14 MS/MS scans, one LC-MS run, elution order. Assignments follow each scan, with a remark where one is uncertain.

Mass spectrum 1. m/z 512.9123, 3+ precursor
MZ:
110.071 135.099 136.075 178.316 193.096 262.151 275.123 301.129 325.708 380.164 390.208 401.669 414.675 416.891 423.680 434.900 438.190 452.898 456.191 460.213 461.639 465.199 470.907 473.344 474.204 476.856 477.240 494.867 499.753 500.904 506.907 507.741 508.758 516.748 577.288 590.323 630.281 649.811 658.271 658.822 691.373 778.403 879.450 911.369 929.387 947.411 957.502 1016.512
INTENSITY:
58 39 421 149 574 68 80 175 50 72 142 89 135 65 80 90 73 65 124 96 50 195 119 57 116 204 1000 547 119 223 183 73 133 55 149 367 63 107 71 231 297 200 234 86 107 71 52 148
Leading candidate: GYYHHTSTISQSR - confident
Explained peaks: 262.151 y2, 390.208 y3, 477.240 y4, 590.323 y5, 691.373 y6, 778.403 y7, 879.450 y8, 1016.512 y9, 508.758 y9^2, 577.288 y10^2, 658.822 y11^2, 658.271 b5, 380.164 b6^2, 423.680 b7^2, 947.411 b8, 474.204 b8^2, 460.213 y4-17, 499.753 y9-18^2, 649.811 y11-18^2, 414.675 b7-18^2, 929.387 b8-18, 465.199 b8-18^2, 193.096 a2, 630.281 a5, 506.907 prec-18^3, 275.123 internal-HH, 301.129 internal-YH, 438.190 internal-YHH, 110.071 immonium H, 136.075 immonium Y

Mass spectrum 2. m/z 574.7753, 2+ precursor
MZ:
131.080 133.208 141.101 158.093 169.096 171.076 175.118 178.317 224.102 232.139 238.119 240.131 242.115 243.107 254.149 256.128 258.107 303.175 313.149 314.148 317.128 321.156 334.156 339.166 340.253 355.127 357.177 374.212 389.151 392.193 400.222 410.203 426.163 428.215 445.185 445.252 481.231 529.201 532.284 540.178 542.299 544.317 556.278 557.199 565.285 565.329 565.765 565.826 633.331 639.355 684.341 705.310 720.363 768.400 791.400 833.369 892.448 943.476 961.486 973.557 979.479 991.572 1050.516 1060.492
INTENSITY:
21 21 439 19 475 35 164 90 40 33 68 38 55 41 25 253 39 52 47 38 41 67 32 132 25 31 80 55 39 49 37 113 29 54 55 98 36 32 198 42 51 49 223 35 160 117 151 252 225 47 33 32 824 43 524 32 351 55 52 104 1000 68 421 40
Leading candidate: unassigned

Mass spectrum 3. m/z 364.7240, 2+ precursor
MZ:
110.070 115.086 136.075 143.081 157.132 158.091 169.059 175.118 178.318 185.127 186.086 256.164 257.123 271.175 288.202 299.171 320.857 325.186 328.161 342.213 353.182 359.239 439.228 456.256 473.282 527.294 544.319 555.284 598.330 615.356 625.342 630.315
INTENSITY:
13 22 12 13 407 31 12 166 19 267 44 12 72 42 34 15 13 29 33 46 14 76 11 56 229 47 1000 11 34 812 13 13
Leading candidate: LAANALR - confident
Explained peaks: 175.118 y1, 288.202 y2, 359.239 y3, 473.282 y4, 544.319 y5, 615.356 y6, 185.127 b2, 256.164 b3, 158.091 y1-17, 271.175 y2-17, 342.213 y3-17, 456.256 y4-17, 527.294 y5-17, 598.330 y6-17, 353.182 b4-17, 157.132 a2, 115.086 internal-AA-28, 143.081 internal-AA, 186.086 internal-AN, 257.123 internal-AAN, 299.171 internal-NAL, 328.161 internal-AANA

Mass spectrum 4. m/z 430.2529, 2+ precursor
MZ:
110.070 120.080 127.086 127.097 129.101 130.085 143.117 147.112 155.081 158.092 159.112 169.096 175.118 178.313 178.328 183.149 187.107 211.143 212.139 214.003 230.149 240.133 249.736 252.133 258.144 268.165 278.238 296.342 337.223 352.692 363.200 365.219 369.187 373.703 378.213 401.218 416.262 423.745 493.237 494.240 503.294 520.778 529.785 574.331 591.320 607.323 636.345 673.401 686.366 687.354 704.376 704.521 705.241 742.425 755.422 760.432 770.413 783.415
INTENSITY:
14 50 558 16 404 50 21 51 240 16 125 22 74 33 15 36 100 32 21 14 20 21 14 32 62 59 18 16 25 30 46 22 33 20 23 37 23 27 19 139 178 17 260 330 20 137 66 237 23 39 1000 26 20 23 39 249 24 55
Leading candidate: VSVASIQR - confident
Explained peaks: 175.118 y1, 416.262 y3, 503.294 y4, 574.331 y5, 673.401 y6, 760.432 y7, 187.107 b2, 158.092 y1-17, 742.425 y7-18, 169.096 b2-18, 268.165 b3-18, 159.112 a2, 240.133 internal-SVA-18, 258.144 internal-SVA

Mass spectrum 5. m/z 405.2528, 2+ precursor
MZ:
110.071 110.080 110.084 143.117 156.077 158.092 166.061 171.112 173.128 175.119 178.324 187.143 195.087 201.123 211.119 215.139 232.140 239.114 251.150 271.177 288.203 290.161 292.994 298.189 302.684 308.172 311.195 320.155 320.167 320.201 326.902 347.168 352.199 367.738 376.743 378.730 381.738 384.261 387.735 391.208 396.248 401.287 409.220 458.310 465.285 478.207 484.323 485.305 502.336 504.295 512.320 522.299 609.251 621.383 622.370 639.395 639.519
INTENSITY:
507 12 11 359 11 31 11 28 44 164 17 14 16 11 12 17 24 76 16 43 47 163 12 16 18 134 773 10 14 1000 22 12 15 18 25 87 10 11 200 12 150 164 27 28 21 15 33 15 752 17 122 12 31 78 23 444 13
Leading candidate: GIHTLLR - fairly confident
Explained peaks: 175.119 y1, 288.203 y2, 401.287 y3, 502.336 y4, 639.395 y5, 320.201 y5^2, 376.743 y6^2, 171.112 b2, 308.172 b3, 409.220 b4, 522.299 b5, 158.092 y1-17, 271.177 y2-17, 384.261 y3-17, 484.323 y4-18, 485.305 y4-17, 621.383 y5-18, 622.370 y5-17, 311.195 y5-18^2, 367.738 y6-18^2, 290.161 b3-18, 391.208 b4-18, 504.295 b5-18, 143.117 a2, 396.248 prec-18^2, 187.143 internal-TL-28, 211.119 internal-HT-28, 215.139 internal-TL, 239.114 internal-HT, 251.150 internal-IH, 352.199 internal-IHT, 465.285 internal-IHTL, 110.071 immonium H

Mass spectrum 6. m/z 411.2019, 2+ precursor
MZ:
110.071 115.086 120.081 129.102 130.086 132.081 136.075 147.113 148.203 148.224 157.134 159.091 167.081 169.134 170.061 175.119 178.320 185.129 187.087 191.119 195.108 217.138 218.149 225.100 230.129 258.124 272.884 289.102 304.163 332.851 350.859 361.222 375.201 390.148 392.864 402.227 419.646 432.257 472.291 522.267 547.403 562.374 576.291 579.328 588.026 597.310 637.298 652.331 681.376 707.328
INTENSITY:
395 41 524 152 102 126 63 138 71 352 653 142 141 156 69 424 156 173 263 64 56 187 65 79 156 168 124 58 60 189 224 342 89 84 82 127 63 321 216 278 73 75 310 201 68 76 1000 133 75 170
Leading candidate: unidentified

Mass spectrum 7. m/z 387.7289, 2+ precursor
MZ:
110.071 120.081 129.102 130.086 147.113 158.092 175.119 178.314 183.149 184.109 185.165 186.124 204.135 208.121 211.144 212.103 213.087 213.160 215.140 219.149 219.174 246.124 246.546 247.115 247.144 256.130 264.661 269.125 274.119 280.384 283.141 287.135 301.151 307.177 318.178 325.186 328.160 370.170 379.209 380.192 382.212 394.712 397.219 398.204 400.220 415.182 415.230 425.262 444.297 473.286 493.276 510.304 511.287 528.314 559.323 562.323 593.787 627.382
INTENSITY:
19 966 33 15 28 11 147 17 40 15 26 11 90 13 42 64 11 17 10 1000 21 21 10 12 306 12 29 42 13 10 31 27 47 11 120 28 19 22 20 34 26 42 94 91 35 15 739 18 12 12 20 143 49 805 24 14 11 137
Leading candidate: FVLPNGK - confident
Explained peaks: 147.113 y1, 204.135 y2, 318.178 y3, 415.230 y4, 208.121 y4^2, 528.314 y5, 264.661 y5^2, 627.382 y6, 247.144 b2, 129.102 y1-18, 130.086 y1-17, 186.124 y2-18, 301.151 y3-17, 397.219 y4-18, 398.204 y4-17, 511.287 y5-17, 219.149 a2, 183.149 internal-LP-28, 184.109 internal-PN-28, 185.165 internal-VL-28, 211.144 internal-LP, 212.103 internal-PN, 213.160 internal-VL, 269.125 internal-PNG, 325.186 internal-LPN, 382.212 internal-LPNG, 120.081 immonium F

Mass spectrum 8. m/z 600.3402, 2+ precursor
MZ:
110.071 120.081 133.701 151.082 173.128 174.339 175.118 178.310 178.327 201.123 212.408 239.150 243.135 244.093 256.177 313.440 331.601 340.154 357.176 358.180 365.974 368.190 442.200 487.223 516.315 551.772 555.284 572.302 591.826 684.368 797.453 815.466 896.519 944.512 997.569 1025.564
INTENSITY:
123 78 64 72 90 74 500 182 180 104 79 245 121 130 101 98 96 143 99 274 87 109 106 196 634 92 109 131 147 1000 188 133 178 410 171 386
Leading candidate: VREALDIVER - fairly confident
Explained peaks: 175.118 y1, 516.315 y4, 815.466 y7, 944.512 y8, 256.177 b2, 684.368 b6, 797.453 b7, 896.519 b8, 1025.564 b9, 239.150 b2-17, 368.190 b3-17, 997.569 a9, 591.826 prec-17^2

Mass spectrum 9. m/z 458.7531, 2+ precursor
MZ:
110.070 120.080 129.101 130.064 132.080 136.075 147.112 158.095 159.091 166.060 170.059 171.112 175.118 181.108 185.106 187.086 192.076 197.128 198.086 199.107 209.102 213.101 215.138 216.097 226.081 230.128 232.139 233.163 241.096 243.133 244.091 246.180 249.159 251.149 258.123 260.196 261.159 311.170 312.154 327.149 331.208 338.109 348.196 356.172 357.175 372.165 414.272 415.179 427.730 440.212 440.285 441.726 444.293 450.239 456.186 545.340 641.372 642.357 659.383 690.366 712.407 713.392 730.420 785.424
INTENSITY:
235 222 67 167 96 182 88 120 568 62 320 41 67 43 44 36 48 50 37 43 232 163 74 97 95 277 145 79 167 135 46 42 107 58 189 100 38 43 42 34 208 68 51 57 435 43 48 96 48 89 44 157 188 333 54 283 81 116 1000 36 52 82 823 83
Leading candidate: WANTLVGR - confident
Explained peaks: 175.118 y1, 232.139 y2, 331.208 y3, 444.293 y4, 545.340 y5, 659.383 y6, 730.420 y7, 258.123 b2, 372.165 b3, 158.095 y1-17, 641.372 y6-18, 642.357 y6-17, 712.407 y7-18, 713.392 y7-17, 456.186 b4-17, 230.128 a2, 450.239 prec-17^2, 197.128 internal-TL-18, 198.086 internal-NT-18, 215.138 internal-TL, 216.097 internal-NT, 159.091 immonium W

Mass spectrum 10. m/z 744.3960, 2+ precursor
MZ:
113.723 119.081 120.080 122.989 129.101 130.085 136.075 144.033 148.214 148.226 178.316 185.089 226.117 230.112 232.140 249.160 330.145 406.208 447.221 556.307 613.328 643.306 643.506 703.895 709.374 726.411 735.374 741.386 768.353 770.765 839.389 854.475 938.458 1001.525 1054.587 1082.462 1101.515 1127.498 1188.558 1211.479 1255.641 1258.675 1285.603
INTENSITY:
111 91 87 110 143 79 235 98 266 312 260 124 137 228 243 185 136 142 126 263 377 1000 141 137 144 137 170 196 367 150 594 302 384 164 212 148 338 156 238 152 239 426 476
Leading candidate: TQGFSLIQGPPGTGK - fairly confident
Explained peaks: 556.307 y6, 613.328 y7, 741.386 y8, 854.475 y9, 1054.587 y11, 1258.675 y13, 230.112 b2, 129.101 y1-18, 130.085 y1-17, 120.080 immonium F

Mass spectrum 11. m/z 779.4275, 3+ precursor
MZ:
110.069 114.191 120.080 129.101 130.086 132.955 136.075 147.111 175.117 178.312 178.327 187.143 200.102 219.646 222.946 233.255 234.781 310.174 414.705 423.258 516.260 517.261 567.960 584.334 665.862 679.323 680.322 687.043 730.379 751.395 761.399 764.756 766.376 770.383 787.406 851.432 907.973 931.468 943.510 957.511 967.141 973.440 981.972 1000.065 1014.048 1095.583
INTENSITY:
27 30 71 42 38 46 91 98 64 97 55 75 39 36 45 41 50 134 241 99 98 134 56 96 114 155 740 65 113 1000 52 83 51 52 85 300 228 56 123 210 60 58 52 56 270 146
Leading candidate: TRRQNGDILLYENQLVLYK - confident
Explained peaks: 147.111 y1, 310.174 y2, 423.258 y3, 414.705 b7^2, 584.334 b10^2, 665.862 b11^2, 730.379 b12^2, 787.406 b13^2, 851.432 b14^2, 907.973 b15^2, 957.511 b16^2, 1014.048 b17^2, 1095.583 b18^2, 129.101 y1-18, 130.086 y1-17, 136.075 immonium Y

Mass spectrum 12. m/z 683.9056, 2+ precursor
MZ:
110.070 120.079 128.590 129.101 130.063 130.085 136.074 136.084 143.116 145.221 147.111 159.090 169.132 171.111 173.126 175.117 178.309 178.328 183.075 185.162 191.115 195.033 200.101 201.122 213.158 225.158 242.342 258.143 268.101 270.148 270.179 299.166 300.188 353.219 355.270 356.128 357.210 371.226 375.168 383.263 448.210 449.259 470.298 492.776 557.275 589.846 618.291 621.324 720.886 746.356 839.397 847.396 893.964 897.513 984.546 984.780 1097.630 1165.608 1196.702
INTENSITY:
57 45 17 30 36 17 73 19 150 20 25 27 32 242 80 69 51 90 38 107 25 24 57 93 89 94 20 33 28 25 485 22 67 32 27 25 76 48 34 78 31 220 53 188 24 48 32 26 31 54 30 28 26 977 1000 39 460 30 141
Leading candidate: AVVISPDGQVLLR - fairly confident
Explained peaks: 175.117 y1, 897.513 y8, 449.259 y8^2, 984.546 y9, 492.776 y9^2, 1097.630 y10, 1196.702 y11, 171.111 b2, 270.179 b3, 383.263 b4, 470.298 b5, 589.846 y11-18^2, 143.116 a2, 355.270 a4, 173.126 internal-IS-28, 185.162 internal-VI-28, 201.122 internal-IS, 213.158 internal-VI, 300.188 internal-VIS

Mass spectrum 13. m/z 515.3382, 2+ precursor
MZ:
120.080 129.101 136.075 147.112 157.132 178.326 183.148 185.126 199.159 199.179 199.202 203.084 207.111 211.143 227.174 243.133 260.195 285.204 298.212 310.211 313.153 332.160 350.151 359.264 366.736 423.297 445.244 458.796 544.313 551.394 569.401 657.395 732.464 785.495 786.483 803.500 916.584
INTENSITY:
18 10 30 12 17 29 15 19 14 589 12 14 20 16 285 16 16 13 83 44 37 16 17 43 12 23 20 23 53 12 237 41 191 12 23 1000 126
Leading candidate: LLAYPIVLK - confident
Explained peaks: 147.112 y1, 260.195 y2, 359.264 y3, 569.401 y5, 285.204 y5^2, 732.464 y6, 366.736 y6^2, 803.500 y7, 916.584 y8, 458.796 y8^2, 227.174 b2, 298.212 b3, 129.101 y1-18, 199.179 a2, 157.132 internal-LA-28, 183.148 internal-PI-28, 185.126 internal-LA, 211.143 internal-PI, 310.211 internal-PIV, 332.160 internal-AYP, 423.297 internal-PIVL, 445.244 internal-LAYP, 136.075 immonium Y

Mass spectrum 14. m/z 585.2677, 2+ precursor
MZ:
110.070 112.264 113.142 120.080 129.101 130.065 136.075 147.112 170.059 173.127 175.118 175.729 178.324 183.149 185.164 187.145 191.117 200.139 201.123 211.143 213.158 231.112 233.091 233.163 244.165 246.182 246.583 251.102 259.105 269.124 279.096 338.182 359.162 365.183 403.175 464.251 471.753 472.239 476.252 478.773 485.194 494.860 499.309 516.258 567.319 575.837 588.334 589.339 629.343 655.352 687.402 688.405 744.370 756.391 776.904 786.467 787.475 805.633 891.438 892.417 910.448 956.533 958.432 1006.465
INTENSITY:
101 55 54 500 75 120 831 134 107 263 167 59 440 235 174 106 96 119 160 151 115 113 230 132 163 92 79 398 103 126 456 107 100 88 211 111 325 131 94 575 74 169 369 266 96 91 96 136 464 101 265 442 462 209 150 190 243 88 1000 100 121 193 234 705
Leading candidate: YDFDLIC(+125.05)R - confident
Explained peaks: 175.118 y1, 403.175 y2, 516.258 y3, 629.343 y4, 744.370 y5, 891.438 y6, 1006.465 y7, 279.096 b2, 251.102 a2, 120.080 immonium F, 136.075 immonium Y

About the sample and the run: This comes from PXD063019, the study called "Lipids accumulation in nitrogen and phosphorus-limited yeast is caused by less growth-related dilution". Organisms in this study: Yarrowia lipolytica and Rhodotorula toruloides. Sample details: strain: IFO0880; material: cells; method: label-free data-dependent acquisition, Orbitrap Fusion Lumos. The protease here was trypsin. For these spectra the fragmentation method was HCD.